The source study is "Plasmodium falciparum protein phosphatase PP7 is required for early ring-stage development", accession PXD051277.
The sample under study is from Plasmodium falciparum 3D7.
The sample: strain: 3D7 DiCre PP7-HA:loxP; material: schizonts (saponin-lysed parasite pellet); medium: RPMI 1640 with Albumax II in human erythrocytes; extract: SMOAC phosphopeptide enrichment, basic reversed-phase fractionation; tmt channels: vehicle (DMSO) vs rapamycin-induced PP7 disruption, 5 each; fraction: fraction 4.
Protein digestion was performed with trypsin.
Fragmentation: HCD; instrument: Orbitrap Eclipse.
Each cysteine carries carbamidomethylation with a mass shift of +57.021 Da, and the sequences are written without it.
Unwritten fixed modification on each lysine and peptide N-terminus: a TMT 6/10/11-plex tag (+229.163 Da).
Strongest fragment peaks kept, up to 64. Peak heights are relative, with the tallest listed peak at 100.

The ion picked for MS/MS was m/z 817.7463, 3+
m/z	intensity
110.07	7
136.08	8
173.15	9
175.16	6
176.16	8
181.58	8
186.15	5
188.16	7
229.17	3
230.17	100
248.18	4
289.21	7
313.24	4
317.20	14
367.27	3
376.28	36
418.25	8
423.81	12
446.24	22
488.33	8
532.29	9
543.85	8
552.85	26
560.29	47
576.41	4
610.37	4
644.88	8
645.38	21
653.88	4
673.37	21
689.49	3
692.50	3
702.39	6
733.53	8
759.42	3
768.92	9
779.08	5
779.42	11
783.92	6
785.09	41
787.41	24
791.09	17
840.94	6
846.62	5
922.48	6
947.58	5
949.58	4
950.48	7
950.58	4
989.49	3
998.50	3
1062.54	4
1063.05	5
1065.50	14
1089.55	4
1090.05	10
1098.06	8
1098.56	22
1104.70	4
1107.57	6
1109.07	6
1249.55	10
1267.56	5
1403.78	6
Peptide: SENINYDS(ph)DEELKK
Reliability: secure
Runners-up: n/a
Formula: C94[13C]12H171N21[15N]3O39P
Calculated mass: 2450.2187 Da
Mass error: -0.6 ppm
Share of listed intensity explained: 71%
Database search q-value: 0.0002
Protein match: Bromodomain protein, putative (PF3D7_1234100, Q8I581)
Location: 2430-2443
Species: Plasmodium falciparum
Fragment assignments: 376.28 (y1); 733.53 (y2); 367.27 (y2++); 846.62 (y3); 423.81 (y3++); 488.33 (y4++); 1104.70 (y5); 552.85 (y5++); 610.37 (y6++); 317.20 (b1); 446.24 (b2); 560.29 (b3); 673.37 (b4); 787.41 (b5); 950.48 (b6); 1065.50 (b7); 543.85 (y5-H2O++); 644.88 (y7-H3PO4++); 1403.78 (y8-H3PO4); 702.39 (y8-H3PO4++); 783.92 (y9-H3PO4++); 840.94 (y10-H3PO4++); 1249.55 (b9-H3PO4); 989.49 (b13-H3PO4++); 289.21 (a1); 418.25 (a2); 532.29 (a3); 645.38 (a4); 759.42 (a5); 922.48 (a6); 785.09 (precursor-H3PO4+++); 136.08 (Y immonium); 230.17 (cleaved tag)